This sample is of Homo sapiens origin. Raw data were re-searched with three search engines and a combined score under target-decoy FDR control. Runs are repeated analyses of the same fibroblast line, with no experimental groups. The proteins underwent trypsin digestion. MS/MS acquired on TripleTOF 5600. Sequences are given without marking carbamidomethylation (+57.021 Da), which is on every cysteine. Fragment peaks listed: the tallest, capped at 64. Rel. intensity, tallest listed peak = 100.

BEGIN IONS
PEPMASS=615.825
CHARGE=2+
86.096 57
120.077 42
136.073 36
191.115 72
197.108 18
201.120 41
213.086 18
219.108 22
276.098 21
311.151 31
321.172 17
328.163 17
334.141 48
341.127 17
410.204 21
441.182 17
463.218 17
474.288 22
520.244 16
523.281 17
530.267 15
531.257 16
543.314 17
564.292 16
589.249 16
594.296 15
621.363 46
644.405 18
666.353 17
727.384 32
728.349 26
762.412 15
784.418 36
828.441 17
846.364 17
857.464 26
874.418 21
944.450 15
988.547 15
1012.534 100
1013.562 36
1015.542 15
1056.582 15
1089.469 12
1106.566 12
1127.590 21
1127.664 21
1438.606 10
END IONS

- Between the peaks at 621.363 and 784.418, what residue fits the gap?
  Observed difference: 163.055. Matching residue: tyrosine (Y). Residue mass: 163.063.

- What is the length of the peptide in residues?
  It contains 10 residues.

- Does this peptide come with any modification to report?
  No modifications to list.

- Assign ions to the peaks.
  {"Imm-L/I": 86.10, "Imm-Y": 136.07, "a2": 191.12, "b3": 334.14, "internal-YFV": 410.20, "y4": 474.29, "y5": 621.36, "y6": 784.42, "y8": 1012.53}

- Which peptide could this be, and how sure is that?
  AFDLYFVLDK (99%)

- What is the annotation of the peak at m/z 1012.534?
  The ion at m/z 1012.534 is y8, corresponding to the last 8 residues (DLYFVLDK), charge 1+.